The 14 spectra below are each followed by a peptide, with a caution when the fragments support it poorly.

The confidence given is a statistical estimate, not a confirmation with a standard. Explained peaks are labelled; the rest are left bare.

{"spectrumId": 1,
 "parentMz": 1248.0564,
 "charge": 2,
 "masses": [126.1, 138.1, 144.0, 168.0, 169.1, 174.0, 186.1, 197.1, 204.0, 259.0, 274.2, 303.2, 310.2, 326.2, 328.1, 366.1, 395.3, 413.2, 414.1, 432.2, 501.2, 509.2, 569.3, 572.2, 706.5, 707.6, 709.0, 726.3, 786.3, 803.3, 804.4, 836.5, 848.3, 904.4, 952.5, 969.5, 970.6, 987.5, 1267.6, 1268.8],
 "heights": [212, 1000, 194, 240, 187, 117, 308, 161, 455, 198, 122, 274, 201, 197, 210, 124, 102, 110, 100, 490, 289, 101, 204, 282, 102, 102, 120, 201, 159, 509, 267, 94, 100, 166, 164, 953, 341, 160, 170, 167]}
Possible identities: unknown

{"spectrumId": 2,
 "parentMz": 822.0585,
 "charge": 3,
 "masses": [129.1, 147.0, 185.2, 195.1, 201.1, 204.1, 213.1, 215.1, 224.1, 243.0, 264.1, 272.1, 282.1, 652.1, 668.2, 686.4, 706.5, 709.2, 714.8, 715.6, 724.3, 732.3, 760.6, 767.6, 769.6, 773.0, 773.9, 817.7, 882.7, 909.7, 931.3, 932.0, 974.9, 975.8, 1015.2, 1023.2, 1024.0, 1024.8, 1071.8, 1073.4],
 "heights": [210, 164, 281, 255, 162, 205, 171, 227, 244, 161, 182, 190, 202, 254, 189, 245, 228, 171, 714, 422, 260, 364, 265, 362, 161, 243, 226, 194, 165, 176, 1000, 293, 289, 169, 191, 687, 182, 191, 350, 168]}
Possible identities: none found

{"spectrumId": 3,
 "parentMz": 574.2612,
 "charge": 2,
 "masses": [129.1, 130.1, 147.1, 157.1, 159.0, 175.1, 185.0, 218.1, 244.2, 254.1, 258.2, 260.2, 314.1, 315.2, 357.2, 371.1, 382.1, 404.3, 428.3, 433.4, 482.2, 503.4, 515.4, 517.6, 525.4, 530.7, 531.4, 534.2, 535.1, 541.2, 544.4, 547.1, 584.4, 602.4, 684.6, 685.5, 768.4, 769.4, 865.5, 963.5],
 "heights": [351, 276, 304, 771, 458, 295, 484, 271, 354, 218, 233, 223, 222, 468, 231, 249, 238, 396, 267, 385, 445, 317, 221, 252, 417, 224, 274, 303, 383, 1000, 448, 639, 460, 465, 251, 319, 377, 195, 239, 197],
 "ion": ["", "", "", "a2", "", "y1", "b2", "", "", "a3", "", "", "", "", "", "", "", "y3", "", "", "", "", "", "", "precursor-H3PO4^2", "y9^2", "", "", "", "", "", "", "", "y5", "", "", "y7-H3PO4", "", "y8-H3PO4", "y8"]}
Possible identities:
  SPPPS(+79.97)PTTQR [95%]
Calculated mass: 1146.5071 Da
Bonds covered: 5 of 9
Protein: Dynamin-3 (Dnm3, Q8BZ98)
Taxon: Mus musculus
Order taken from the database: P3-S5, P6-T7, T8-Q9

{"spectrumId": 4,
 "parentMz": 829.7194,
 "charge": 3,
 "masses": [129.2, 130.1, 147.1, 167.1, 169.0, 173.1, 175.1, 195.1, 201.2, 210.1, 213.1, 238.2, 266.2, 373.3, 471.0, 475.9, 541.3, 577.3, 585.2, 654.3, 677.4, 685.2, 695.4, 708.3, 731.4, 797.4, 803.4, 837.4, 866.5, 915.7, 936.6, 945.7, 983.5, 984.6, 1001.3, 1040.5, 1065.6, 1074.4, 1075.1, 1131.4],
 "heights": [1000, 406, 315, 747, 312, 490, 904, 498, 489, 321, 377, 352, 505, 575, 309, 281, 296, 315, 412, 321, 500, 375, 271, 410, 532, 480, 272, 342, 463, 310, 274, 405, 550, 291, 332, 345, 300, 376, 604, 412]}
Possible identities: not identified

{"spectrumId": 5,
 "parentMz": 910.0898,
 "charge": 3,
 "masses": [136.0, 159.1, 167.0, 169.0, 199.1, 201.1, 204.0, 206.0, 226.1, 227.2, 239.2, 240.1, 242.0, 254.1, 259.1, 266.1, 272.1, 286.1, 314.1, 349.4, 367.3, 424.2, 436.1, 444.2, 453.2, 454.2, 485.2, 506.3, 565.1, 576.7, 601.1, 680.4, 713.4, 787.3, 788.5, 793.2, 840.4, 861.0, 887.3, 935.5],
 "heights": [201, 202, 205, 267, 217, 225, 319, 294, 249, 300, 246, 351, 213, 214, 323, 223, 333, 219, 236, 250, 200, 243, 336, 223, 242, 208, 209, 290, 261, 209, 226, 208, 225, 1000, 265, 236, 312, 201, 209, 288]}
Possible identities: no confident match

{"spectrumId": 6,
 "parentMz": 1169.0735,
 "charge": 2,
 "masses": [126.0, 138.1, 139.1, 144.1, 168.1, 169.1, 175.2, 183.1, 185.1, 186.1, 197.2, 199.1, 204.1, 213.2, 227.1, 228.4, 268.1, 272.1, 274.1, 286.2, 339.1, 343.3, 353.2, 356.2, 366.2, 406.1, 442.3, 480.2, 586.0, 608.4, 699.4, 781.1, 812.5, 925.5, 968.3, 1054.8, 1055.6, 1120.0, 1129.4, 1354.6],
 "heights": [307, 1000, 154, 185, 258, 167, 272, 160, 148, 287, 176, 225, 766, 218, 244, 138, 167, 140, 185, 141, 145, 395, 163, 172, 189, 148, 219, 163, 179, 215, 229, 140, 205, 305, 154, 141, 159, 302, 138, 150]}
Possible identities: none found

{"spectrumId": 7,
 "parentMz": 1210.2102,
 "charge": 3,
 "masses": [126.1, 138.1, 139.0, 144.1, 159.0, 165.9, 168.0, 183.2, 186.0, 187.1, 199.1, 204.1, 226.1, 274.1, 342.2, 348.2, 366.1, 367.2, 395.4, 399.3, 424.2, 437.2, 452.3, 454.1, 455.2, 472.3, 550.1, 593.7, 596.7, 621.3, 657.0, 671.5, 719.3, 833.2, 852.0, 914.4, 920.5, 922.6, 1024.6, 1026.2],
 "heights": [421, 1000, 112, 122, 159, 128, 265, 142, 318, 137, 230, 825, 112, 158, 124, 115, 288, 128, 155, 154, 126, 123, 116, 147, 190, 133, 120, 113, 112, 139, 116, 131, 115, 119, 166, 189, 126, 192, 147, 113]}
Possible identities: none found

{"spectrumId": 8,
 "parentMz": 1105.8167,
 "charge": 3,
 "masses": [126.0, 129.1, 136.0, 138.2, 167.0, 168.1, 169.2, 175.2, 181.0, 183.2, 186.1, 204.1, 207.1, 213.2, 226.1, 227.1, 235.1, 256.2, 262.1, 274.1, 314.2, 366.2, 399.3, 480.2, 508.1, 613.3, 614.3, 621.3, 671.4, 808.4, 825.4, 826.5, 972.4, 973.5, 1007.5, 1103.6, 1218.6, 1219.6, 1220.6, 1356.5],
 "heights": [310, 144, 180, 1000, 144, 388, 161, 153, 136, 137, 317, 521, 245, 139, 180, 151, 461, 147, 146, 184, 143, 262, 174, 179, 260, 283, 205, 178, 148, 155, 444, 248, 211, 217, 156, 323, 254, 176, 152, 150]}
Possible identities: not identified

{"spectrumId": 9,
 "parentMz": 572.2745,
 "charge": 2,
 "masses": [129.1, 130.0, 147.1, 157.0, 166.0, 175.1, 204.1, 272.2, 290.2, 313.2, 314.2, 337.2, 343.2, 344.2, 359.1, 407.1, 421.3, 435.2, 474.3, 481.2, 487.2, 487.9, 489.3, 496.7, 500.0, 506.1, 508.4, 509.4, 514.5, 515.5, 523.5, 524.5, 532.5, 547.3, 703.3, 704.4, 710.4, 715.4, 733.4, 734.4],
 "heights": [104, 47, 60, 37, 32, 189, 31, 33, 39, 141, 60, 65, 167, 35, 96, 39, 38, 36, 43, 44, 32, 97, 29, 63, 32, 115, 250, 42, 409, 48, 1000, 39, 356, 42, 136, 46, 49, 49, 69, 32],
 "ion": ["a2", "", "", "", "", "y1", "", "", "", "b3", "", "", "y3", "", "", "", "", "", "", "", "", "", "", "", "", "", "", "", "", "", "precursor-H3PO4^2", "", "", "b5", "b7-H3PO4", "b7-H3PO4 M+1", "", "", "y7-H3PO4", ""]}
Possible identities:
  VGRPHSS(+79.97)PAR [90%]
  VGRPHS(+79.97)SPAR [10%]
Calculated mass: 1142.5346 Da
Bonds covered: 4 of 9
Protein: T-complex protein 11-like protein 1 (Tcp11l1, Q8BTG3)
Taxon: Mus musculus
Order taken from the database: V1-R3, P4-H5, S6-S7, P8-A9

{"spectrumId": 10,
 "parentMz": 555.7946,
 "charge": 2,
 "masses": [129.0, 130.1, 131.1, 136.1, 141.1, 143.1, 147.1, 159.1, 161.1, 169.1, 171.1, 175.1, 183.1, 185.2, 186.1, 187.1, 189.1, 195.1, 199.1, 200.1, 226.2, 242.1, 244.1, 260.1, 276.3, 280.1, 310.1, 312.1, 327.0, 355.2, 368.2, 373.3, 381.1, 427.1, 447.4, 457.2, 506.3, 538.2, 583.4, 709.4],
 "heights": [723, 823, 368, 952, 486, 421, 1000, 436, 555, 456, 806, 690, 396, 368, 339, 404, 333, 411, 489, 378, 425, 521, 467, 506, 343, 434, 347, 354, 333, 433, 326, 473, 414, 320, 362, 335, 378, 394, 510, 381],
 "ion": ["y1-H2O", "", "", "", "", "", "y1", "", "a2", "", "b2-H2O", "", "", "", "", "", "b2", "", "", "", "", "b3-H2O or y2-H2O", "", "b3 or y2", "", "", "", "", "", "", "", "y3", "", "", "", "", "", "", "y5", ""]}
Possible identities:
  TSATS(+79.97)PIILK [45%]
  TS(+79.97)ATSPIILK [35%]
  T(+79.97)SATSPIILK [15%]
  TSAT(+79.97)SPIILK [5%]
Protein: Catenin alpha-2 (Ctnna2, Q61301)
Taxon: Mus musculus

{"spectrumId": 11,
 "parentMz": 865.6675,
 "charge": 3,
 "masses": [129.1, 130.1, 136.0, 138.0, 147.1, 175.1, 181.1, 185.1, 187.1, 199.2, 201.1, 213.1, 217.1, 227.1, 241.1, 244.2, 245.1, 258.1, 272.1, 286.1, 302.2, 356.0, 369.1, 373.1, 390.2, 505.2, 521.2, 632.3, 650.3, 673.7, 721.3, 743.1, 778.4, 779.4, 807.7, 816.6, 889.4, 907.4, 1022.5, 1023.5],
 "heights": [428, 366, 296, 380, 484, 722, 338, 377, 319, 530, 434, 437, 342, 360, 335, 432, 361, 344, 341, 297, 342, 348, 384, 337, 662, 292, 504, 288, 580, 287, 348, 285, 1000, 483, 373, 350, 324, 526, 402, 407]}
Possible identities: no peptide assigned

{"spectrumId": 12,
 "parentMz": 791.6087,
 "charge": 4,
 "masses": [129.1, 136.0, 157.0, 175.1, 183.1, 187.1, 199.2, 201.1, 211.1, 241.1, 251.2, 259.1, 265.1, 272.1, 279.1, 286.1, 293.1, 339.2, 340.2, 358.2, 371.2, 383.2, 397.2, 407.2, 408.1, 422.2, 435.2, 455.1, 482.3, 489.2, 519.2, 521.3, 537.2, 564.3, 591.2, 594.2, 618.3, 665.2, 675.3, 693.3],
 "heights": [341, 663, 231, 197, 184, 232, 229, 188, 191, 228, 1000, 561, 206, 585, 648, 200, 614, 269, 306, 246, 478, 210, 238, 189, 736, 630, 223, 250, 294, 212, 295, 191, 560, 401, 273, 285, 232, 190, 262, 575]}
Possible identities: unassigned

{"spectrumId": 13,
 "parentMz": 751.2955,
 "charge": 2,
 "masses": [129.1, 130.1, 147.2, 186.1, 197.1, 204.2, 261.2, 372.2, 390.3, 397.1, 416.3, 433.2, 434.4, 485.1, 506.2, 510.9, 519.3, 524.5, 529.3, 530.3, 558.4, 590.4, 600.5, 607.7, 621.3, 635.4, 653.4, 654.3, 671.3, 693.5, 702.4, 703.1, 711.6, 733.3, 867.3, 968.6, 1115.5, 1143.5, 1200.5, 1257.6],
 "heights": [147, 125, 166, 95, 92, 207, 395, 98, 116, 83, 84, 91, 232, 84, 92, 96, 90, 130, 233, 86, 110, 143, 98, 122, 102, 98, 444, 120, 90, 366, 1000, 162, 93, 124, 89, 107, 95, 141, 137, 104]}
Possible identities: no reliable match

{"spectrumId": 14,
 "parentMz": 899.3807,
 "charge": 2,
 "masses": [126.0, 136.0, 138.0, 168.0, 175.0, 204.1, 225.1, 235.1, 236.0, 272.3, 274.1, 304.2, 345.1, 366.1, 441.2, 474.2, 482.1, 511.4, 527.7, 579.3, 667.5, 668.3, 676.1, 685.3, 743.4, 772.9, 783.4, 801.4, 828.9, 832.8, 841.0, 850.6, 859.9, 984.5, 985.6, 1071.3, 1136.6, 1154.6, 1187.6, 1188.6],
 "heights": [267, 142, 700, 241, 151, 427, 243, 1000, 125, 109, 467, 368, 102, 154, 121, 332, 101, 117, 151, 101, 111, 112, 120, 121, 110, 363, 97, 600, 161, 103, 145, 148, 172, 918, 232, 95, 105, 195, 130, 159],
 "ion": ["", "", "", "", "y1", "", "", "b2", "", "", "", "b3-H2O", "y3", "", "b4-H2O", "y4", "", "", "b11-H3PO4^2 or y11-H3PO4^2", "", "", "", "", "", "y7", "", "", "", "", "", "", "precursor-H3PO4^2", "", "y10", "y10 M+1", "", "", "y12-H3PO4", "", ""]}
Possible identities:
  HPSHSTS(+79.97)PSGPGDEVAR [40%]
  HPS(+79.97)HSTSPSGPGDEVAR [25%]
  HPSHST(+79.97)SPSGPGDEVAR [20%]
  HPSHS(+79.97)TSPSGPGDEVAR [15%]
Protein: Arfaptin-2 (Arfip2, Q8K221)
Taxon: Mus musculus

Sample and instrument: Origin (species): Mus musculus. Measured on Orbitrap Fusion Lumos. Fragment m/z values are accurate only to about 0.5.